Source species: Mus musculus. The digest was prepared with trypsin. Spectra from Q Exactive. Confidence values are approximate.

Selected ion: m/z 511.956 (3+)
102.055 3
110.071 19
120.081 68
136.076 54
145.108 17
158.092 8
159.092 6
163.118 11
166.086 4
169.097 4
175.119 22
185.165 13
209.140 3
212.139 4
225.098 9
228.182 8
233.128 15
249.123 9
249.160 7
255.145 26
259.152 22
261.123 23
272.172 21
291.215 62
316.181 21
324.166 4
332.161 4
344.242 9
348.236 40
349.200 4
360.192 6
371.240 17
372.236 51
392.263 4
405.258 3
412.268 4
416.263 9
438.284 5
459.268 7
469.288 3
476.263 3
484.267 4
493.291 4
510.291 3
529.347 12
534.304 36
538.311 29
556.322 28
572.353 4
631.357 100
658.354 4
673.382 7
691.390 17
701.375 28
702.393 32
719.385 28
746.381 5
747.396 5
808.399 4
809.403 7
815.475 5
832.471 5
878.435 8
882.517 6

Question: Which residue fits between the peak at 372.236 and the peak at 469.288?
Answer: The spacing of 97.052 matches proline (P), whose residue mass is 97.053.

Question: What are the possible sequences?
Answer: [+144.1021]-NIPSYIAPYVPR - 0.99

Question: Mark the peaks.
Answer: 136.076 immonium Y, 145.108 cleaved tag, 158.092 y1-NH3, 169.097 int(AP), 175.119 y1, 233.128 int(PY-CO), 255.145 y2-NH3, 259.152 b1, 261.123 int(PY), 272.172 y2, 316.181 y5 2+, 332.161 int(APY), 344.242 a2, 360.192 int(PYV), 371.240 y3, 372.236 b2, 469.288 b3, 534.304 y4, 538.311 b4-H2O, 556.322 b4, 631.357 y5, 691.390 a5, 701.375 b5-H2O, 702.393 y6, 719.385 b5, 815.475 y7, 832.471 b6

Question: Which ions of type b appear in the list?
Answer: b1, b2, b3, b4, b5 and b6.

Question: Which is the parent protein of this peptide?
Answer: Alpha-N-acetylgalactosaminide alpha-2,6-sialyltransferase 2 (St6galnac2, C0J8I2), residues 139 to 150.

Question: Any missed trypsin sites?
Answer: Count: 0.

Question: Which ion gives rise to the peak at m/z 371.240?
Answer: That's y3 at m/z 371.240, in other words the last 3 residues (VPR), charge 1+.